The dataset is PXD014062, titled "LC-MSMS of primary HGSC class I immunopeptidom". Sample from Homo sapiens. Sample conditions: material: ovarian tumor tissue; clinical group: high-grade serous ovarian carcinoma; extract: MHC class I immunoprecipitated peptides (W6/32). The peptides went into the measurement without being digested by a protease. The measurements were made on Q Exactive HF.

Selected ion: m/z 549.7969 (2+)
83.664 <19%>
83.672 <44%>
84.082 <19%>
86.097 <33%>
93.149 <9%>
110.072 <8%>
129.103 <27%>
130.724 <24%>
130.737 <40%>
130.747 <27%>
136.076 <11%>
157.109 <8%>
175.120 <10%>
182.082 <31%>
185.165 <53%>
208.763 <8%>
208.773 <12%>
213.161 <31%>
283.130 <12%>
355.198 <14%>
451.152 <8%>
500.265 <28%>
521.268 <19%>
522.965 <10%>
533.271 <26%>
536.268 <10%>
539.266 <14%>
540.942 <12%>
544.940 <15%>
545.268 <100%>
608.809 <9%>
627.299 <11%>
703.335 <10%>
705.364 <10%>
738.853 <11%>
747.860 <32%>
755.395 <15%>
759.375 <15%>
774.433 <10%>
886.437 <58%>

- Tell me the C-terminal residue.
  Tyrosine (Y)

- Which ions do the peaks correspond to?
  K-NH3 immonium (84.08), L/I immonium (86.10), Y immonium (136.08), y1 (182.08), a2 (185.17), b2 (213.16), y2 (283.13), y8++ (500.27), y5 (627.30), y6 (755.40), y7 (886.44)

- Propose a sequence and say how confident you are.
  VLMKKSETY
P(correct): 0.99
Next best: none found

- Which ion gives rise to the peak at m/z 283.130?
  The peak at m/z 283.130 comes from y2, that is, the last 2 residues (TY), charge 1+.